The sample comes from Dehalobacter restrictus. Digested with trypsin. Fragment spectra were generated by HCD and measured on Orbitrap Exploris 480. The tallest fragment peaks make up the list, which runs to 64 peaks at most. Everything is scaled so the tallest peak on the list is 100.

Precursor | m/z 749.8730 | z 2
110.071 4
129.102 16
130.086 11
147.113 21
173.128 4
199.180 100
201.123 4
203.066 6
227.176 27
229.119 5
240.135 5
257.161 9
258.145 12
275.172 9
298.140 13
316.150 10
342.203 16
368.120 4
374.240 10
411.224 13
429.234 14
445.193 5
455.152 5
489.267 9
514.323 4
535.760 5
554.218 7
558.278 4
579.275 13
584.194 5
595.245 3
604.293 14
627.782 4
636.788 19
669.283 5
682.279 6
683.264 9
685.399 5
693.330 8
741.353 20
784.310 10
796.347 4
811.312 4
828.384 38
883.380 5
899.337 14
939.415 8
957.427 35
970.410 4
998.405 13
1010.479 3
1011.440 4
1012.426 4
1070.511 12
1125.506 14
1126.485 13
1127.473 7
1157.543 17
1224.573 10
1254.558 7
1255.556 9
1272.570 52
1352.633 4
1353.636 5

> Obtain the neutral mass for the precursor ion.
1497.731 Da, which is the difference m/z − 1.00728 multiplied by 2.

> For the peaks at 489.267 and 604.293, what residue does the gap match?
The gap comes to 115.026. The residue that fits is aspartate (D), residue mass 115.027.

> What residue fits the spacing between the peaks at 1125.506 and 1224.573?
Subtraction gives 99.067, which matches the residue mass of valine (V) (99.068).

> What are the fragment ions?
147.113 -> y1, 275.172 -> y2, 374.240 -> y3, 489.267 -> y4, 604.293 -> y5, 741.353 -> y6, 828.384 -> y7, 957.427 -> y8, 1070.511 -> y9, 535.760 -> y9++, 1157.543 -> y10, 579.275 -> y10++, 1272.570 -> y11, 636.788 -> y11++, 693.330 -> y12++, 227.176 -> b2, 342.203 -> b3, 429.234 -> b4, 1010.479 -> b9, 1125.506 -> b10, 1224.573 -> b11, 1352.633 -> b12, 129.102 -> y1-H2O, 130.086 -> y1-NH3, 257.161 -> y2-H2O, 258.145 -> y2-NH3, 939.415 -> y8-H2O, 1254.558 -> y11-H2O, 627.782 -> y11-H2O++, 411.224 -> b4-H2O, 199.180 -> a2, 173.128 -> int. SL-CO, 201.123 -> int. SL, 203.066 -> int. DS, 229.119 -> int. ID, 298.140 -> int. IDS-H2O, 316.150 -> int. IDS, 368.120 -> int. HDD, 445.193 -> int. DSLE, 455.152 -> int. SHDD, 110.071 -> imm. H, 1255.556 -> y11-H2O iso1, 1353.636 -> b12 iso1

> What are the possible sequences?
- LIDSLESHDDVQK: firm

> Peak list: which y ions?
y1, y2, y3, y4, y5, y6, y7, y8, y9, y10, y11 and y12.

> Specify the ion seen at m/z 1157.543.
The peak at m/z 1157.543 is y10: the last 10 residues (SLESHDDVQK), charge 1+.

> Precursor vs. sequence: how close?
Calc. m/z 749.8728, error +0.2 ppm.

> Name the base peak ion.
The peak at m/z 199.180 is assigned to a2, which represents the first 2 residues (LI), charge 1+, minus CO.